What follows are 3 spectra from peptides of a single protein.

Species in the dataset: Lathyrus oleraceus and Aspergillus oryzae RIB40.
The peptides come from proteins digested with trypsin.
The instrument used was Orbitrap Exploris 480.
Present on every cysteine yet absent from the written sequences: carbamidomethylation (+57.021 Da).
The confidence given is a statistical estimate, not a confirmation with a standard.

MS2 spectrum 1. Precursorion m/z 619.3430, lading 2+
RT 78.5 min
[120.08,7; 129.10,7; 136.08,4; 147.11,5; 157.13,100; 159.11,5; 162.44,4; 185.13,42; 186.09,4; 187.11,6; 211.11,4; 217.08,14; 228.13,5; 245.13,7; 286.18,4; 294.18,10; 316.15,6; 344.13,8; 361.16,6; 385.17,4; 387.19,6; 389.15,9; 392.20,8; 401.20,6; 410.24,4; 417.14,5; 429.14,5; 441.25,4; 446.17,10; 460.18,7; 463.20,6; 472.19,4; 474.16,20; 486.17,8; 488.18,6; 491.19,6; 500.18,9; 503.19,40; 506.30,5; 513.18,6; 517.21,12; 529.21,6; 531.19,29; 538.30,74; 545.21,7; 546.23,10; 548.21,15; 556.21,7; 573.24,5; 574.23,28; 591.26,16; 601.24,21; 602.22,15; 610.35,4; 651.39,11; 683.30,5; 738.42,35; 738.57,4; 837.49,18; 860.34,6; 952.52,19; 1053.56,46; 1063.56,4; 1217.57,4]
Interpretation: AITDVSLPFFK [high]
Labelled peaks:
[120.08,7 (imm F); 129.10,7 (y1-H2O); 136.08,4 (none); 147.11,5 (y1); 157.13,100 (a2); 159.11,5 (VS-CO internal); 162.44,4 (none); 185.13,42 (b2); 186.09,4 (none); 187.11,6 (VS internal); 211.11,4 (none); 217.08,14 (TD internal); 228.13,5 (none); 245.13,7 (PF internal); 286.18,4 (b3); 294.18,10 (y2); 316.15,6 (TDV internal); 344.13,8 (none); 361.16,6 (none); 385.17,4 (none); 387.19,6 (none); 389.15,9 (none); 392.20,8 (PFF internal); 401.20,6 (b4); 410.24,4 (y7-H2O^2+); 417.14,5 (none); 429.14,5 (none); 441.25,4 (y3); 446.17,10 (none); 460.18,7 (none); 463.20,6 (none); 472.19,4 (none); 474.16,20 (none); 486.17,8 (none); 488.18,6 (none); 491.19,6 (none); 500.18,9 (none); 503.19,40 (none); 506.30,5 (none); 513.18,6 (none); 517.21,12 (none); 529.21,6 (none); 531.19,29 (none); 538.30,74 (y4); 545.21,7 (none); 546.23,10 (none); 548.21,15 (none); 556.21,7 (none); 573.24,5 (none); 574.23,28 (none); 591.26,16 (none); 601.24,21 (none); 602.22,15 (none); 610.35,4 (none); 651.39,11 (y5); 683.30,5 (none); 738.42,35 (y6); 738.57,4 (none); 837.49,18 (y7); 860.34,6 (none); 952.52,19 (y8); 1053.56,46 (y9); 1063.56,4 (none); 1217.57,4 (none)]

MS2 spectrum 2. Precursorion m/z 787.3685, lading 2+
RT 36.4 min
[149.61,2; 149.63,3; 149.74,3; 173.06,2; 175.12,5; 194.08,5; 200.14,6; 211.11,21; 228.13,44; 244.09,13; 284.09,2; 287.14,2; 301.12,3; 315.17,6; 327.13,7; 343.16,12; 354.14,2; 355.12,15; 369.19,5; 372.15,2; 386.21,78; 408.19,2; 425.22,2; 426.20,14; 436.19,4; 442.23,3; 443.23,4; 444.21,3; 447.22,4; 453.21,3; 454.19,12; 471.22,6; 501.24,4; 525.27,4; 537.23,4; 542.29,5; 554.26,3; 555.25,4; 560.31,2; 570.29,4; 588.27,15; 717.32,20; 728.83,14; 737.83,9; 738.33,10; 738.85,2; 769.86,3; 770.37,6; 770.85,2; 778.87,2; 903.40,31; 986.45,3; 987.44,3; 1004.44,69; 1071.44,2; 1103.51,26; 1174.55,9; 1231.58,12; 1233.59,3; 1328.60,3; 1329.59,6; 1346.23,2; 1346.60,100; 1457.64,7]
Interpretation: VQN[Deamidated]GAVTWESDPNR [high]
Labelled peaks:
[149.61,2 (none); 149.63,3 (none); 149.74,3 (none); 173.06,2 (N[Deamidated]G internal); 175.12,5 (y1); 194.08,5 (none); 200.14,6 (a2); 211.11,21 (b2-NH3); 228.13,44 (b2); 244.09,13 (QN[Deamidated] internal); 284.09,2 (none); 287.14,2 (none); 301.12,3 (none); 315.17,6 (a3); 327.13,7 (DPN internal); 343.16,12 (b3); 354.14,2 (none); 355.12,15 (none); 369.19,5 (y3-NH3); 372.15,2 (QN[Deamidated]GA internal); 386.21,78 (y3); 408.19,2 (none); 425.22,2 (none); 426.20,14 (none); 436.19,4 (none); 442.23,3 (none); 443.23,4 (a5); 444.21,3 (none); 447.22,4 (none); 453.21,3 (b5-H2O); 454.19,12 (b5-NH3); 471.22,6 (b5); 501.24,4 (y4); 525.27,4 (none); 537.23,4 (none); 542.29,5 (a6); 554.26,3 (none); 555.25,4 (none); 560.31,2 (none); 570.29,4 (b6); 588.27,15 (y5); 717.32,20 (y6); 728.83,14 (y13-H2O^2+); 737.83,9 (y13^2+); 738.33,10 (y13^2+ iso1); 738.85,2 (none); 769.86,3 (none); 770.37,6 (none); 770.85,2 (none); 778.87,2 (none); 903.40,31 (y7); 986.45,3 (none); 987.44,3 (none); 1004.44,69 (y8); 1071.44,2 (none); 1103.51,26 (y9); 1174.55,9 (y10); 1231.58,12 (y11); 1233.59,3 (none); 1328.60,3 (none); 1329.59,6 (none); 1346.23,2 (none); 1346.60,100 (y12); 1457.64,7 (y13-NH3)]

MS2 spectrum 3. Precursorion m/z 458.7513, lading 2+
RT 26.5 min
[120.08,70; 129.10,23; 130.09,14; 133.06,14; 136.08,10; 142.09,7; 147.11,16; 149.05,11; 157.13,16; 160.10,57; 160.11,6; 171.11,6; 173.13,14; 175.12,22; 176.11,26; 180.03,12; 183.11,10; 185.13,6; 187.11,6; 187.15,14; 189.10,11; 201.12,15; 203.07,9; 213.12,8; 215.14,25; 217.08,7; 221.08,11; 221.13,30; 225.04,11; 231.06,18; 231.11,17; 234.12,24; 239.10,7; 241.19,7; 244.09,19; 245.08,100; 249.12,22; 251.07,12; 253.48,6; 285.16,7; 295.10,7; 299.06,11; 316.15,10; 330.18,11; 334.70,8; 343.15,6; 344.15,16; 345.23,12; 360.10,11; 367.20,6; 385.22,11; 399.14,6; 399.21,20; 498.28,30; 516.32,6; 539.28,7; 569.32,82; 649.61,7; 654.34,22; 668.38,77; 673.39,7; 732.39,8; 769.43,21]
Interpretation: FTVAVSHR [high]
Labelled peaks:
[120.08,70 (imm F); 129.10,23 (none); 130.09,14 (none); 133.06,14 (none); 136.08,10 (none); 142.09,7 (none); 147.11,16 (none); 149.05,11 (none); 157.13,16 (none); 160.10,57 (none); 160.11,6 (none); 171.11,6 (none); 173.13,14 (none); 175.12,22 (y1); 176.11,26 (none); 180.03,12 (none); 183.11,10 (none); 185.13,6 (none); 187.11,6 (none); 187.15,14 (none); 189.10,11 (none); 201.12,15 (none); 203.07,9 (none); 213.12,8 (none); 215.14,25 (none); 217.08,7 (none); 221.08,11 (none); 221.13,30 (a2); 225.04,11 (none); 231.06,18 (none); 231.11,17 (b2-H2O); 234.12,24 (none); 239.10,7 (none); 241.19,7 (none); 244.09,19 (none); 245.08,100 (none); 249.12,22 (b2); 251.07,12 (none); 253.48,6 (none); 285.16,7 (y5^2+); 295.10,7 (none); 299.06,11 (none); 316.15,10 (none); 330.18,11 (b3-H2O); 334.70,8 (y6^2+); 343.15,6 (none); 344.15,16 (none); 345.23,12 (none); 360.10,11 (none); 367.20,6 (none); 385.22,11 (y7^2+); 399.14,6 (none); 399.21,20 (y3); 498.28,30 (y4); 516.32,6 (none); 539.28,7 (none); 569.32,82 (y5); 649.61,7 (none); 654.34,22 (none); 668.38,77 (y6); 673.39,7 (none); 732.39,8 (none); 769.43,21 (y7)]

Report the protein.
Glucoamylase (glaA, P36914, Aspergillus oryzae).

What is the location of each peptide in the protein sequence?
FTVAVSHR (213-220), AITDVSLPFFK (368-378), VQNGAVTWESDPNR (579-592).

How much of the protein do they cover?
33 of its 612 residues (5%).